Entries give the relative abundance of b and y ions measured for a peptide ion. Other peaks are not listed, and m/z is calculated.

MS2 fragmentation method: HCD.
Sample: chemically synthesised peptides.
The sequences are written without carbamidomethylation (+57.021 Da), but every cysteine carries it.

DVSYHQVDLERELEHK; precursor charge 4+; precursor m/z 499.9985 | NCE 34
147.113 57 y1
207.111 3 y3 2+
215.103 39 b2
284.172 30 y2
302.135 7 b3
413.214 2 y3
511.599 100 y12 3+
527.288 31 y8 2+
565.953 17 y13 3+
584.801 17 y9 2+
594.964 86 y14 3+
634.336 30 y10 2+
698.365 53 y11 2+
730.315 8 b6
766.894 44 y12 2+
1267.664 4 y10

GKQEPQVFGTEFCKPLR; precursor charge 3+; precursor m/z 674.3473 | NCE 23
175.119 4 y1
186.124 36 b2
314.182 10 b3
334.672 2 b6 2+
337.194 2 y5 2+
384.206 3 b7 2+
385.256 12 y3
410.729 7 y6 2+
443.225 27 b4
457.740 2 b8 2+
475.250 2 y7 2+
486.251 1 b9 2+
513.351 5 y4
525.774 3 y8 2+
536.775 2 b10 2+
540.278 1 b5
554.284 11 y9 2+
601.296 2 b11 2+
627.819 15 y10 2+
668.336 36 b6
673.381 9 y5
674.830 88 b12 2+
677.353 6 y11 2+
741.382 3 y12 2+
754.846 2 b13 2+
767.405 8 b7
789.909 100 y13 2+
818.893 3 b14 2+
820.450 10 y6
854.430 30 y14 2+
914.473 3 b8
918.459 46 y15 2+
923.961 2 b16 2+
949.492 4 y7
971.495 2 b9
1050.540 2 y8
1072.542 1 b10
1107.562 8 y9
1201.585 3 b11
1254.630 6 y10
1348.653 1 b12
1353.698 2 y11

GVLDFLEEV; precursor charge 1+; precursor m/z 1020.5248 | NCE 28
157.097 13 b2
270.181 24 b3
385.208 61 b4
532.277 100 b5
645.361 66 b6
774.403 54 b7

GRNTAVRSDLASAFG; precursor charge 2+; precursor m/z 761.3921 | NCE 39
214.130 12 b2
223.108 37 y2
378.217 7 b7 2+
421.733 6 b8 2+
429.220 7 b4
462.233 7 y9 2+
479.247 100 b9 2+
500.258 11 b5
599.326 21 b6
614.823 9 b12 2+
650.342 14 b13 2+
923.458 7 y9
1194.611 12 y12
1308.654 13 y13

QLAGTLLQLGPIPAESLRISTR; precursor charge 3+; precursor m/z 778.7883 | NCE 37
175.119 23 y1
242.150 40 b2
276.167 2 y2
313.187 12 b3
363.199 4 y3
370.208 3 b4
416.754 6 y7 2+
471.256 3 b5
476.283 7 y4
565.320 51 y10 2+
584.340 4 b6
621.862 2 y11 2+
670.388 27 y12 2+
697.424 3 b7
698.899 100 y13 2+
755.441 52 y14 2+
819.470 37 y15 2+
832.500 7 y7
876.012 53 y16 2+
932.554 18 y17 2+
961.543 2 y8
983.078 7 y18 2+
1011.589 19 y19 2+
1032.580 2 y9
1047.108 42 y20 2+
1103.650 2 y21 2+
1129.632 18 y10
1242.716 2 y11
1396.791 7 y13
1509.875 4 y14

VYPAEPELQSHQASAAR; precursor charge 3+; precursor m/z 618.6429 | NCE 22
175.119 1 y1
263.139 22 b2
360.192 1 b3
404.225 1 y4
414.210 1 y8 2+
431.229 1 b4
475.262 1 y5
478.239 1 y9 2+
534.781 2 y10 2+
560.271 2 b5
603.321 1 y6
647.829 32 y12 2+
712.350 8 y13 2+
747.868 8 y14 2+
796.395 100 y15 2+
827.412 1 y8
877.926 1 y16 2+

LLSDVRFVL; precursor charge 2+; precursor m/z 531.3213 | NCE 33
132.102 4 y1
227.175 17 b2
231.170 1 y2
314.207 1 b3
342.706 1 b6 2+
378.239 1 y3
416.240 1 b7 2+
429.234 1 b4
465.774 1 b8 2+
474.779 1 y8 2+
534.340 4 y4
633.408 58 y5
684.404 2 b6
748.435 11 y6
831.472 4 b7
835.467 100 y7
930.541 5 b8
948.551 18 y8